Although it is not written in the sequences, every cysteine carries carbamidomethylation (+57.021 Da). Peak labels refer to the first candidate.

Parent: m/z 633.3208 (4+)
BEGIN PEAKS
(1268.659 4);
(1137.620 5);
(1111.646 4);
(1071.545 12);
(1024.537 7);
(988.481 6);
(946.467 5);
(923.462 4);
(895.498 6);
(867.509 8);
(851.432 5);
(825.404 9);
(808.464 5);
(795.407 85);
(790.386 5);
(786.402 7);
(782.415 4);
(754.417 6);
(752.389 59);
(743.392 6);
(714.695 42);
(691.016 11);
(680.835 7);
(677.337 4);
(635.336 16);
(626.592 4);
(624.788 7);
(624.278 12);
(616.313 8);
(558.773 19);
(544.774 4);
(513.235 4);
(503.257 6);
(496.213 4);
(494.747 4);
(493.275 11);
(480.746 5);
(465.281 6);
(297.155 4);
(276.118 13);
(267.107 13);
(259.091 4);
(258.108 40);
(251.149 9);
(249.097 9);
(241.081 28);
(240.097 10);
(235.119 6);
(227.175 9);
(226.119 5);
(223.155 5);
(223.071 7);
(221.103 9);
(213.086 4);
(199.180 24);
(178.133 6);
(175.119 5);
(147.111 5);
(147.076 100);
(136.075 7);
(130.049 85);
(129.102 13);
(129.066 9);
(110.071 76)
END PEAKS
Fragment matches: 147.08 -> y1 | 276.12 -> y2 | 227.18 -> b2 | 493.28 -> b4 | 988.48 -> b9 | 494.75 -> b9(2+) | 558.77 -> b10(2+) | 680.84 -> b12(2+) | 923.46 -> b16(2+) | 691.02 -> b18(3+) | 1071.55 -> b19(2+) | 714.70 -> b19(3+) | 752.39 -> b20(3+) | 795.41 -> b21(3+) | 129.07 -> y1-H2O | 130.05 -> y1-NH3 | 258.11 -> y2-H2O | 259.09 -> y2-NH3 | 199.18 -> a2 | 465.28 -> a4 | 226.12 -> PQ internal | 235.12 -> HP internal | 249.10 -> EH-H2O internal | 267.11 -> EH internal | 297.16 -> PQA internal | 496.21 -> PSSSH internal | 110.07 -> imm. H
Peptide matches:
1. LIEHPSSSHQMLSEIRPQAIEQ (0.99)
PTMs: none | Chemical formula: C108H176N32O36S | Calculated monoisotopic mass: 2529.2646 Da | Error: -4.1 ppm | Matched intensity: 72% | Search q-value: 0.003 | Protein: AT-rich interactive domain-containing protein 2 (ARID2, Q68CP9) | Species: Homo sapiens | Measured neutral mass: 2529.254 Da | Order not fixed by the main ion series: E3-H4, P5-H9, M11-L12, S13-R16, P17-Q18

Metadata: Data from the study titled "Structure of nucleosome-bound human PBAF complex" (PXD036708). Origin (species): Homo sapiens. The sample: strain: Expi293F; material: purified recombinant PBAF complex bound to acetylated nucleosome; treatment: DSS cross-linking with ADP-BeF3. Peptides were produced with trypsin as the protease. Instrument: Q Exactive (fragmentation by HCD).